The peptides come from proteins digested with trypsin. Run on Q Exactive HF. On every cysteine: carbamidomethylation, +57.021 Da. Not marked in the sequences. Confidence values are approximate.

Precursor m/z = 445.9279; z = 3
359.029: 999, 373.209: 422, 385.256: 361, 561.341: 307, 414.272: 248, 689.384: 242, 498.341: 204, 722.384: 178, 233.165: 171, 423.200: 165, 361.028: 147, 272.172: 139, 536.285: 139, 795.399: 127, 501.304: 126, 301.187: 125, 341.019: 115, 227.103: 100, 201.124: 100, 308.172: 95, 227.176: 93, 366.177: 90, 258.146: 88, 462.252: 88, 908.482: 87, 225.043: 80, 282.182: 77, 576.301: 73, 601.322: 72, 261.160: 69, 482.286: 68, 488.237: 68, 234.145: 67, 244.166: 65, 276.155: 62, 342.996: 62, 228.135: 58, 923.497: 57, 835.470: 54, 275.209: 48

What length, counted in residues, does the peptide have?
Residue count: 12.

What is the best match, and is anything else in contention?
KLSVIGHLDPEK, very strong

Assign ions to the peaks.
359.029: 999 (none), 373.209: 422 (y(3)), 385.256: 361 (none), 561.341: 307 (none), 414.272: 248 (none), 689.384: 242 (none), 498.341: 204 (none), 722.384: 178 (none), 233.165: 171 (none), 423.200: 165 (none), 361.028: 147 (none), 272.172: 139 (none), 536.285: 139 (none), 795.399: 127 (y(7)), 501.304: 126 (none), 301.187: 125 (none), 341.019: 115 (none), 227.103: 100 (none), 201.124: 100 (none), 308.172: 95 (none), 227.176: 93 (none), 366.177: 90 (none), 258.146: 88 (y(2)-H2O), 462.252: 88 (none), 908.482: 87 (y(8)), 225.043: 80 (none), 282.182: 77 (none), 576.301: 73 (none), 601.322: 72 (y(5)), 261.160: 69 (none), 482.286: 68 (b(9)++), 488.237: 68 (y(4)), 234.145: 67 (none), 244.166: 65 (none), 276.155: 62 (y(2)), 342.996: 62 (none), 228.135: 58 (none), 923.497: 57 (none), 835.470: 54 (none), 275.209: 48 (none)

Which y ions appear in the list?
y2, y3, y4, y5, y7 and y8.

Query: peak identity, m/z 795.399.
The peak at m/z 795.399 belongs to y(7), i.e. the last 7 residues (GHLDPEK), charge 1+.